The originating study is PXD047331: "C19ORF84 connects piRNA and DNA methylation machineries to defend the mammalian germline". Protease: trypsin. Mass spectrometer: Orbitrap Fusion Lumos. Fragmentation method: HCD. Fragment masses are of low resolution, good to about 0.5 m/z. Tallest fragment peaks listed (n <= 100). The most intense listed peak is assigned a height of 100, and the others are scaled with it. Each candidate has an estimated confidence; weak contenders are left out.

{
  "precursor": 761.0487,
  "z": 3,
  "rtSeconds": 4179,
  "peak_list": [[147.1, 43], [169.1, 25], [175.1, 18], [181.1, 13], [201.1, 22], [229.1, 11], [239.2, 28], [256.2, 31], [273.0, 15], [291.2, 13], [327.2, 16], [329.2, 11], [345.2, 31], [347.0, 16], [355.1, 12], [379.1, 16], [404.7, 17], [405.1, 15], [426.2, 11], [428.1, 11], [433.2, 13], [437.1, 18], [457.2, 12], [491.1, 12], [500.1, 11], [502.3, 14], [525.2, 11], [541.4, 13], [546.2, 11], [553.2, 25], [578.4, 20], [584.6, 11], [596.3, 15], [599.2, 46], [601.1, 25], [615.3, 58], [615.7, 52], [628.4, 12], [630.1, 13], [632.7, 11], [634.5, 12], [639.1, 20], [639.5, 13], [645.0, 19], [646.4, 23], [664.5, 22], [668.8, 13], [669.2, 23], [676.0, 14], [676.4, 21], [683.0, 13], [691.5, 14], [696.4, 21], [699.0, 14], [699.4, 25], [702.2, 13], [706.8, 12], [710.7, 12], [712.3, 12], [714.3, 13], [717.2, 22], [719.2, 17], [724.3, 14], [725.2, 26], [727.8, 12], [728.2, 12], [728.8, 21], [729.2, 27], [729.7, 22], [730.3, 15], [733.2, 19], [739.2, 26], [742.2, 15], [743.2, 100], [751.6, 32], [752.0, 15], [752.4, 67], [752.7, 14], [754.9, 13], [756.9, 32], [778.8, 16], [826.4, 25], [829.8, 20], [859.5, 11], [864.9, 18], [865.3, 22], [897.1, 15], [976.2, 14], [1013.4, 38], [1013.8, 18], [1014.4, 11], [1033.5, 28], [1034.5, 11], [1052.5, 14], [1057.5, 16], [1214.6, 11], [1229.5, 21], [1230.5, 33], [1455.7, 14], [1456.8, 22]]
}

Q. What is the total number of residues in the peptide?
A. Peptide length = 24 residues.

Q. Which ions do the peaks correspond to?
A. 147.1 (y1); 433.2 (y4); 676.4 (y6); 733.2 (y7); 1033.5 (y11); 1229.5 (y13); 615.3 (y13++); 1455.7 (y15); 778.8 (y16++); 864.9 (y18++); 1013.4 (y21++); 1057.5 (y22++); 169.1 (b2); 256.2 (b3); 553.2 (b6); 826.4 (b9); 1052.5 (b11); 426.2 (a5); 596.3 (a7)

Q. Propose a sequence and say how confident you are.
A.
1. PASPTVATTPEPVGGDAGDKNATK (prob. 99%)

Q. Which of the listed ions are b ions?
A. b2, b3, b6, b9 and b11.

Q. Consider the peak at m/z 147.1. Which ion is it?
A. The ion y1 gives the peak at m/z 147.1; it corresponds to the last residue (K), charge 1+.

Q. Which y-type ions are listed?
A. y1, y4, y6, y7, y11, y13, y15, y16, y18, y21 and y22.

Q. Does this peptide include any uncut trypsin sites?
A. Missed cleavages: 1; C-terminal to K20.